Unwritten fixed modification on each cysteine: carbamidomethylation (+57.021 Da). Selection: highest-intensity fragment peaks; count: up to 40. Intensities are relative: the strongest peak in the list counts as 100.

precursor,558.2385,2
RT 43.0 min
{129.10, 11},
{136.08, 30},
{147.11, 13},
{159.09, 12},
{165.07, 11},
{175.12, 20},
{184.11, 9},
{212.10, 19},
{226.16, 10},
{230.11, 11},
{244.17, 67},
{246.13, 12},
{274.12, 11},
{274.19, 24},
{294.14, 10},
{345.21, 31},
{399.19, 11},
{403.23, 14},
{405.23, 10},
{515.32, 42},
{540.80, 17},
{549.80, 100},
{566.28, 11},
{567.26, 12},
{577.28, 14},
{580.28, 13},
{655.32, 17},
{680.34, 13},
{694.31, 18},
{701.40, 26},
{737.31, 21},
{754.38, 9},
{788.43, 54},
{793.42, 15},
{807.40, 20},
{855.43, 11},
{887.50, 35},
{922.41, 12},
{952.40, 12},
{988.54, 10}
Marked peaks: 136.08 = imm Y, 737.31 = y6, 175.12 = y1, 577.28 = y5, 952.40 = y8, 405.23 = y3
Assignment: YSQCGDVMR 75%
Precursor neutral mass: 1114.462 Da

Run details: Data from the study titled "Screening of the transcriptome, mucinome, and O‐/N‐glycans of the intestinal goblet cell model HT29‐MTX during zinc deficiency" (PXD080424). Organism of origin: Homo sapiens. Cleavage enzyme: trypsin. Which instrument and fragmentation? Orbitrap Eclipse and HCD.